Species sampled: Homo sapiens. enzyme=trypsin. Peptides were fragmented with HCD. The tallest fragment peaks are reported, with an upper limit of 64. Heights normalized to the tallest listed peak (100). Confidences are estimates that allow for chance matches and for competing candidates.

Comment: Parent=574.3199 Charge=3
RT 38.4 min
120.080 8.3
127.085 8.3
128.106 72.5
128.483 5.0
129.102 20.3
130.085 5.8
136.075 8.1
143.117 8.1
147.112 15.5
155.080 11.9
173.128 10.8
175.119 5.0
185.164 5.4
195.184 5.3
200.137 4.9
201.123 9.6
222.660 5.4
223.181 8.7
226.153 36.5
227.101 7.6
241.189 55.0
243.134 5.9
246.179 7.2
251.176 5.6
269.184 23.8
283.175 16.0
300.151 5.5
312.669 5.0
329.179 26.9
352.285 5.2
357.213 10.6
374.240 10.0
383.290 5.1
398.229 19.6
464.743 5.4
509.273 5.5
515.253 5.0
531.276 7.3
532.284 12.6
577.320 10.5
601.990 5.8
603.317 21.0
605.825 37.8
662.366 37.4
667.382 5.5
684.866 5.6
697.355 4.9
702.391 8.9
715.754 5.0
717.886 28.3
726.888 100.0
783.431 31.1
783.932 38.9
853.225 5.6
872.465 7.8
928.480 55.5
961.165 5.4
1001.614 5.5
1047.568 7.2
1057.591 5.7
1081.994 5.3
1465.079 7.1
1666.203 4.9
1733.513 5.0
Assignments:
175.119: y1
532.284: y4
603.317: y5
702.391: y6
928.480: y8
464.743: y8(2+)
577.320: y10(2+)
605.825: y11(2+)
662.366: y12(2+)
726.888: y13(2+)
783.431: y14(2+)
269.184: b2
398.229: b3
515.253: y4-NH3
717.886: y13-H2O(2+)
251.176: b2-H2O
128.106: a1
241.189: a2
127.085: GP-CO internal
155.080: GP internal
226.153: PK internal
227.101: PE internal
243.134: LE internal
283.175: GPK internal
300.151: ELG internal
783.932: y14(2+)+i
Best candidate: (ac)-LLELGPKPEVAQQTR
Certainty: 0.99
Mods: acetylation on the N-terminus | Theoretical neutral mass: 1719.9519 Da | Explained intensity: 70% | Order not shown by the fragments: P6-K7, P8-E9, Q12-T14